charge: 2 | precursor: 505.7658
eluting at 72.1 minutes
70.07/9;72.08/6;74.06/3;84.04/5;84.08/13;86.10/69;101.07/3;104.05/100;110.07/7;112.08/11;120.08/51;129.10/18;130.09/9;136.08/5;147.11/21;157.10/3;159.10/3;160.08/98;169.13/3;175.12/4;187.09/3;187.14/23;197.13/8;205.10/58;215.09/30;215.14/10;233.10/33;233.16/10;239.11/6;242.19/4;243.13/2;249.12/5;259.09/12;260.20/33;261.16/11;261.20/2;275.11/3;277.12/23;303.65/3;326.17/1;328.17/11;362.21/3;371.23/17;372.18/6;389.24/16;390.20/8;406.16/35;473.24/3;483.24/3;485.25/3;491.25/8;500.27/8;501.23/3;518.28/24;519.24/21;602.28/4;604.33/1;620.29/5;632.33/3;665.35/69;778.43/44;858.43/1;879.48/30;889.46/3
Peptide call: MTIFEELK
Match confidence: 99%
Chemical formula: C46H75N9O14S
Backbone bonds with an ion: 7 of 7
Protein match: Tyrosine--tRNA ligase (tyrS, Q8DS44)
Stretches of unproven order: none
Peak assignments: 74.06 is imm. T, 84.04 is imm. E-H2O, 84.08 is imm. K-NH3, 86.10 is imm. L/I, 104.05 is imm. M, 120.08 is imm. F, 129.10 is y1-H2O, 130.09 is y1-NH3, 147.11 is y1, 187.14 is int. TI-CO, 197.13 is int. TI-H2O, 205.10 is a2, 215.09 is b2-H2O, 215.14 is int. TI, 233.10 is b2, 233.16 is int. IF-CO, 242.19 is y2-H2O, 243.13 is int. EL, 249.12 is int. FE-CO, 259.09 is int. EE, 260.20 is y2, 261.16 is int. IF, 277.12 is int. FE, 328.17 is b3-H2O, 362.21 is int. TIF, 371.23 is y3-H2O, 389.24 is y3, 406.16 is int. FEE, 491.25 is int. TIFE, 500.27 is y4-H2O, 518.28 is y4, 519.24 is int. IFEE, 665.35 is y5, 778.43 is y6, 879.48 is y7

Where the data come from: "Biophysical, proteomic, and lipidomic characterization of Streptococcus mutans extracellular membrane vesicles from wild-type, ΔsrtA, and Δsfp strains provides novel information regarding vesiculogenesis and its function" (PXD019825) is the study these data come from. Taxonomy: Streptococcus mutans serotype C. Sample details: material: cytoplasmic membrane; medium: Terleckyj defined medium; genotype: sfp deletion. Digestion protease: trypsin. MS used: Q Exactive HF.